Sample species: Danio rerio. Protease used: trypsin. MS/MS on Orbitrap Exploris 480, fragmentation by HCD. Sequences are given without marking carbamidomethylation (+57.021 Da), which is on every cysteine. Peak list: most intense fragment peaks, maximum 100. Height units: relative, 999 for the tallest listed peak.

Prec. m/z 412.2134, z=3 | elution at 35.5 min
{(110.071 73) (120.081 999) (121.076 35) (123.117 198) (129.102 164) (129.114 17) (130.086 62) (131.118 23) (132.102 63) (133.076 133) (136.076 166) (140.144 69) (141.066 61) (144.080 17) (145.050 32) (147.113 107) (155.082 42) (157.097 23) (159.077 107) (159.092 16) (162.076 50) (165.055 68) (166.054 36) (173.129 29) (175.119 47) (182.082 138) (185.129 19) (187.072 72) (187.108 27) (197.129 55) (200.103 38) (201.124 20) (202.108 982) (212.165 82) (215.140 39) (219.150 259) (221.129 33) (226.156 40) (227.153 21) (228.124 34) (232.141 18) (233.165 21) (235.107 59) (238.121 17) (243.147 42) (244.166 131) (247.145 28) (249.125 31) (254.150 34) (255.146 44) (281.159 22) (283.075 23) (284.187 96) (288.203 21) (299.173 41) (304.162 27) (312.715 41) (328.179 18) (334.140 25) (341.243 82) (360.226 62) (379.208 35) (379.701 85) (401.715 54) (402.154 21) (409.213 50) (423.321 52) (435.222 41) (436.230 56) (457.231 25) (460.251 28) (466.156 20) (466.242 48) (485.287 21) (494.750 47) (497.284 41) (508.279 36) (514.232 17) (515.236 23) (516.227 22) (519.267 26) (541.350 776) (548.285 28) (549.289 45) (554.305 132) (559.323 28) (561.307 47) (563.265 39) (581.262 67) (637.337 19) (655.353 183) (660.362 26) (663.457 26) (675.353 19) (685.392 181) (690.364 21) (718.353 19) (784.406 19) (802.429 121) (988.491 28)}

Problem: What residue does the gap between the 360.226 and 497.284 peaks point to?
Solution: The match is histidine (H): gap 137.058, residue mass 137.059.

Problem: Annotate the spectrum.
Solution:
y1 +K: 147.11
y4 +GGV: 360.23
y5 +H: 497.28
y6 +G: 554.31
y7 +T: 655.35
y7^2: 328.18
y8 +F: 802.43
y8^2: 401.72
y9^2 +E: 466.24
y10 +G: 988.49
y10^2: 494.75
b2 +FV: 247.15
b3 +G: 304.16
y1-H2O: 129.10
y1-NH3: 130.09
y7-H2O: 637.34
y8-H2O: 784.41
y9-H2O^2: 457.23
a2: 219.15
internal GEF: 334.14
Imm-H: 110.07
Imm-F: 120.08

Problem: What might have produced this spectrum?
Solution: FVGEFTGHGGVK
ID confidence: high

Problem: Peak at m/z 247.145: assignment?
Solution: m/z 247.145 = b2; the first 2 residues (FV), charge 1+.

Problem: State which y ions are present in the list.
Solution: y1, y4, y5, y6, y7, y8, y9 and y10.